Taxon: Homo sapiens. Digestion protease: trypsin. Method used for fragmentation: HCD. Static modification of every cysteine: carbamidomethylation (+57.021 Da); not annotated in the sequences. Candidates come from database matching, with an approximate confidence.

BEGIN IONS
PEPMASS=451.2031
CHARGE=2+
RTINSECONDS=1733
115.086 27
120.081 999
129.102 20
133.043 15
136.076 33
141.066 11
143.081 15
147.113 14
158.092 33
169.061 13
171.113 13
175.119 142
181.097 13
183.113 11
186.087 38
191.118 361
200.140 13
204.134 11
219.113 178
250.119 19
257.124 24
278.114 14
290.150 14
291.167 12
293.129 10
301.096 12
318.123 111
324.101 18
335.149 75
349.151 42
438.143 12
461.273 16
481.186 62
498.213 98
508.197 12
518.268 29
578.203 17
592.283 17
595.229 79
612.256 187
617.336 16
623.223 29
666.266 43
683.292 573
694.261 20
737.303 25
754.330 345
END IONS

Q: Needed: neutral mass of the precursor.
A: By the relation M = (m/z − 1.00728) × 2, M is 900.392 Da.

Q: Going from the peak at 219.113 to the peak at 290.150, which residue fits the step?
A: It works out to 71.037, which fits alanine (A) (residue mass 71.037).

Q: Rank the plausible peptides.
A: FAANYCR (0.99)

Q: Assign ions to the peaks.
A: int. AA-CO = 115.09; F immonium = 120.08; C(cam) immonium = 133.04; Y immonium = 136.08; int. AA = 143.08; y1-NH3 = 158.09; y1 = 175.12; int. AN = 186.09; a2 = 191.12; b2 = 219.11; int. NY-CO = 250.12; int. AAN = 257.12; int. NY = 278.11; b3 = 290.15; y2-NH3 = 318.12; int. YC = 324.10; y2 = 335.15; int. ANY = 349.15; int. NYC = 438.14; y3-NH3 = 481.19; y3 = 498.21; y4-NH3 = 595.23; y4 = 612.26; y5-NH3 = 666.27; y5 = 683.29; y6-NH3 = 737.30; y6 = 754.33

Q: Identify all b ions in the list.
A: b2 and b3.

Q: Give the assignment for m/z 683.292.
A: Assignment for m/z 683.292: y5, i.e. the last 5 residues (ANYCR), charge 1+.

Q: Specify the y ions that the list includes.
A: y1, y2, y3, y4, y5 and y6.